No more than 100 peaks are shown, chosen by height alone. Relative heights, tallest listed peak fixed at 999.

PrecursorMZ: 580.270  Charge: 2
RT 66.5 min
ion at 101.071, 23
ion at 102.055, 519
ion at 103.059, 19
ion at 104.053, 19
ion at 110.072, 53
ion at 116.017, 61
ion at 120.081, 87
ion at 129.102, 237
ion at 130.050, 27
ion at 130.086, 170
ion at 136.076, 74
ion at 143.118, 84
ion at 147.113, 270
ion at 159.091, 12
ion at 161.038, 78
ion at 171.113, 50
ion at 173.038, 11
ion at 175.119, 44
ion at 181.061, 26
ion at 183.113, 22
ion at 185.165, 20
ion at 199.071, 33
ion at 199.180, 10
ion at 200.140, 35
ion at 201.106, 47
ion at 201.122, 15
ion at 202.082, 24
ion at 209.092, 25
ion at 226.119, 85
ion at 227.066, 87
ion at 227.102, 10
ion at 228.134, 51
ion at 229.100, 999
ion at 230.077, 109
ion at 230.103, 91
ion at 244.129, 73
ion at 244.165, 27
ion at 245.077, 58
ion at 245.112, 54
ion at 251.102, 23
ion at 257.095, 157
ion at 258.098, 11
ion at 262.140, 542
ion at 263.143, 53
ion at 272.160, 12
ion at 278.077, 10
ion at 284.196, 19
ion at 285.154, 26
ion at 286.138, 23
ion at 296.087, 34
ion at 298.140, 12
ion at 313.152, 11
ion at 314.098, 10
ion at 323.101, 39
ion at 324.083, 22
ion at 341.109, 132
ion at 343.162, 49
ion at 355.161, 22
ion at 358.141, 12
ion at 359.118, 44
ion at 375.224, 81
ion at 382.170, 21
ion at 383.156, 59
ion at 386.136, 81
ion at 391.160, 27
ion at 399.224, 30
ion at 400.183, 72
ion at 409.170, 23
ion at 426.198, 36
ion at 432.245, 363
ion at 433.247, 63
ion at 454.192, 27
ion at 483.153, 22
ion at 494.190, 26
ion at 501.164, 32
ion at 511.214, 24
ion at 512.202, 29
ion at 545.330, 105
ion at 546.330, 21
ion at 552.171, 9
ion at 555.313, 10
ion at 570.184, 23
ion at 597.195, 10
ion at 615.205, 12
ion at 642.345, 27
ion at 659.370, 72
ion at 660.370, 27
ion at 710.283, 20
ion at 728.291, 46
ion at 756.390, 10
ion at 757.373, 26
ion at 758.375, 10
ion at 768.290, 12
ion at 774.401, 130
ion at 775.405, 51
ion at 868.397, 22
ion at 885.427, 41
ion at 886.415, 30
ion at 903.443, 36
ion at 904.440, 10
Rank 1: C[Pyro-carbamidomethyl]LEDNLGIDK [more likely than not, 75%]
Identified fragments:
- 102.055: imm E
- 103.059: imm E iso1
- 116.017: a1
- 129.102: y1-H2O
- 130.086: y1-NH3
- 143.118: int(LG-CO)
- 147.113: y1
- 171.113: int(LG)
- 200.140: int(NL-CO)
- 202.082: int(DN-CO)
- 227.066: int(ED-H2O)
- 228.134: int(NL)
- 229.100: a2
- 230.077: int(DN)
- 230.103: a2 iso1
- 244.129: y2-H2O
- 245.077: int(ED)
- 245.112: y2-NH3
- 257.095: b2
- 258.098: b2 iso1
- 262.140: y2
- 263.143: y2 iso1
- 284.196: int(LGI)
- 285.154: int(NLG)
- 286.138: int(GID)
- 341.109: int(EDN-H2O)
- 343.162: int(DNL)
- 358.141: a3
- 359.118: int(EDN)
- 375.224: y3
- 386.136: b3
- 399.224: int(LGID)
- 400.183: int(DNLG)
- 432.245: y4
- 433.247: y4 iso1
- 483.153: b4-H2O
- 501.164: b4
- 545.330: y5
- 546.330: y5 iso1
- 597.195: b5-H2O
- 615.205: b5
- 642.345: y6-NH3
- 659.370: y6
- 660.370: y6 iso1
- 710.283: b6-H2O
- 728.291: b6
- 756.390: y7-H2O
- 757.373: y7-NH3
- 758.375: y7-NH3 iso1
- 768.290: b7-NH3
- 774.401: y7
- 775.405: y7 iso1
- 885.427: y8-H2O
- 886.415: y8-NH3
- 903.443: y8
- 904.440: y8 iso1

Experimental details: Material from Mus musculus was analysed. Experimental condition: strain: C57BL/6J; material: hippocampus; time: 7 days after status epilepticus induction. Digestion enzyme: trypsin. The experiment used Q Exactive as its mass spectrometer.